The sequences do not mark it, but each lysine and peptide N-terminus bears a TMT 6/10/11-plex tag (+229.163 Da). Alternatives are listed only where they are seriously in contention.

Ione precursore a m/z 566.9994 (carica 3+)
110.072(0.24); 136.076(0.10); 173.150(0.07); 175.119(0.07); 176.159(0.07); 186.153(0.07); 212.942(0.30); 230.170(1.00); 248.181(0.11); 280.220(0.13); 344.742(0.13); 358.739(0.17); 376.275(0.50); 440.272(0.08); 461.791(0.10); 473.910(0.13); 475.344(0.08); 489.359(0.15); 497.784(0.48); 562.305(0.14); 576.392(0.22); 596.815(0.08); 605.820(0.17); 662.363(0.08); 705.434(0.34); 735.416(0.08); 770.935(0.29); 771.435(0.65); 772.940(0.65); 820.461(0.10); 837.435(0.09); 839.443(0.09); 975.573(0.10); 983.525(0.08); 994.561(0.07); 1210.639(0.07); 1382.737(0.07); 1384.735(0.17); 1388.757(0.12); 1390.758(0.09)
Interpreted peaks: [(376.275, "y1"), (489.359, "y2"), (576.392, "y3"), (705.434, "y4"), (820.461, "y5"), (983.525, "y6"), (358.739, "b2 2+"), (440.272, "b3 2+"), (994.561, "b4"), (497.784, "b4 2+"), (562.305, "b5 2+"), (1210.639, "b6"), (605.820, "b6 2+"), (662.363, "b7 2+"), (596.815, "b6-H2O 2+"), (136.076, "immonium Y"), (230.170, "whole tag")]
Best hit: KEYDESIK (almost certain, 99%)
Modifications: only the fixed ones | Chemical formula: C68[13C]12H130N13[15N]3O23 | Matched intensity: 50% | Cleavages seen: 6 of 7 | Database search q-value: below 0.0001 | Source protein: Nebulin (NEB, F6U1P4) | Species: Equus caballus | Order taken from the database: K1-E2

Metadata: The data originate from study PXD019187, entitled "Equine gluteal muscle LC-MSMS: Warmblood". The sample is from Equus caballus. The sample: strain: Warmblood; material: gluteus medius muscle; mixed groups: myofibrillar myopathy and control horses in one TMT10 set; extract: RIPA buffer protein extract, tryptic peptides. Digestion enzyme: trypsin. Source instrument: Q Exactive HF.